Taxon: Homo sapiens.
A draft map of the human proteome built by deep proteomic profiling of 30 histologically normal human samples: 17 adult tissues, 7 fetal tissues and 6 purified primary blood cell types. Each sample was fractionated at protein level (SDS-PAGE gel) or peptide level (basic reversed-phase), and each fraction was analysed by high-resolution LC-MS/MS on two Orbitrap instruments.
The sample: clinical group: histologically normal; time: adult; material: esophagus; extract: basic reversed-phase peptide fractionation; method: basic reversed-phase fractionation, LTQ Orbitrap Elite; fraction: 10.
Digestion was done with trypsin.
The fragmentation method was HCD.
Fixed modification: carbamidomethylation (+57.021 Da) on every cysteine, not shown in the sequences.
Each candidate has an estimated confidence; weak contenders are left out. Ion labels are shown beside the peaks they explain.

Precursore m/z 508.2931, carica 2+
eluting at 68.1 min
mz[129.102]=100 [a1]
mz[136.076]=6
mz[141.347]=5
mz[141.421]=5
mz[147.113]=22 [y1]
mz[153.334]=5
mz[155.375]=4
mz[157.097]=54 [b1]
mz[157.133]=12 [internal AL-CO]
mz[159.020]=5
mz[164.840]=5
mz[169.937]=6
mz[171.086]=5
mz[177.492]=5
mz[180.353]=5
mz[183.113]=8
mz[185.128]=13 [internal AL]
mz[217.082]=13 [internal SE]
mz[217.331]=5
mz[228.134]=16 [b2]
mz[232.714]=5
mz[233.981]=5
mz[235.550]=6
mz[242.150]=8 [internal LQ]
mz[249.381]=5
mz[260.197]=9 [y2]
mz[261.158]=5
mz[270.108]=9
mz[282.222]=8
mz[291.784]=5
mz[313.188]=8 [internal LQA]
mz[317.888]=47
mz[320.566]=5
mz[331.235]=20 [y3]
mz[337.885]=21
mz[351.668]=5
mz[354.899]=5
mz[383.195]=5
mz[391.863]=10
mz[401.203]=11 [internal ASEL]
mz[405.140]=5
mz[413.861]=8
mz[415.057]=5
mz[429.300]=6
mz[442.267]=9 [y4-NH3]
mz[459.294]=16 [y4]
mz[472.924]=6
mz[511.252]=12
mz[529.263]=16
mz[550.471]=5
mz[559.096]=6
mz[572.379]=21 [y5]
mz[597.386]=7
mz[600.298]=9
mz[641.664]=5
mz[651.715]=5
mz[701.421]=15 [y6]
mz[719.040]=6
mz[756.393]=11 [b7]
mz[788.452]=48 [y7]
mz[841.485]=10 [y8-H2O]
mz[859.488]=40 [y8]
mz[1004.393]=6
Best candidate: [Carbamyl]-LASELQALK - 0.99
Modified residues: carbamylation on the N-terminus
Elemental formula: C44H78N12O15
Calculated mass: 1014.5710 Da
Mass error: +0.7 ppm
Matched intensity: 59%
Bond coverage: 8 of 8
From protein: Envoplakin (EVPL, Q92817)
Organism: Homo sapiens